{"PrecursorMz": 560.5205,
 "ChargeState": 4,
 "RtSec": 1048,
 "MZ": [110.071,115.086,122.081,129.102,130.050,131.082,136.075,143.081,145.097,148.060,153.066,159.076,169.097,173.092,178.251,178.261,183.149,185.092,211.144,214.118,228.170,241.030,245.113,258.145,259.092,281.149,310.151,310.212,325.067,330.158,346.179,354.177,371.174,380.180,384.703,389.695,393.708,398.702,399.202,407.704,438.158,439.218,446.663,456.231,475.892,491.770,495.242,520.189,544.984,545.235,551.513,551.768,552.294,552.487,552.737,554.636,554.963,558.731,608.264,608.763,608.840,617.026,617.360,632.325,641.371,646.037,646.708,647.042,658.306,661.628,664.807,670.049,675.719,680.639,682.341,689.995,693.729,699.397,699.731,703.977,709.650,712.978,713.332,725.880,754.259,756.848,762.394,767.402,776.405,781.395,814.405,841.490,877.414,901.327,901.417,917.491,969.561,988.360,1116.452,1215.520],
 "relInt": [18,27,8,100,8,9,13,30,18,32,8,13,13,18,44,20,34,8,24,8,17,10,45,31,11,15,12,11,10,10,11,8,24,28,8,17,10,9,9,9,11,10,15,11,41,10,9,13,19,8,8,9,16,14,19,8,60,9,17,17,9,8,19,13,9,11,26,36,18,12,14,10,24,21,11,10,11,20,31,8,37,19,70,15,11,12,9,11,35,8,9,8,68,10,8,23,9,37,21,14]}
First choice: ATHKTSTSPIVKSFNRNEC[Cysteinyl]
P(correct): 90%
Modifications: cysteinylation on C19
Formula: C92H151N29O32S2
Precursor mass error: +0.3 ppm
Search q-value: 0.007
Identified fragments: y1 241.030; y5 754.259; y6 901.327; y7 988.360; y8 1116.452; y8^2+ 558.731; y9 1215.520; y9^2+ 608.264; y10^2+ 664.807; y11^2+ 713.332; y11^3+ 475.892; y12^2+ 756.848; y15^2+ 901.417; b2 173.092; b3 310.151; b8 814.405; b8^2+ 407.704; b9^2+ 456.231; b8-H2O^2+ 398.702; a2 145.097; internal-PIV 310.212; Imm-H 110.071; y9^2+ isotope 608.763

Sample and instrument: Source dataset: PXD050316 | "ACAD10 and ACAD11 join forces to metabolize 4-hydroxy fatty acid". Sample origin: Homo sapiens. Experimental condition: material: cell lysate affinity pull-down; extract: anti-HA pull-down. Digestion was done with Glu-C. The measurements used Orbitrap Fusion Lumos as the mass spectrometer and HCD for fragmentation.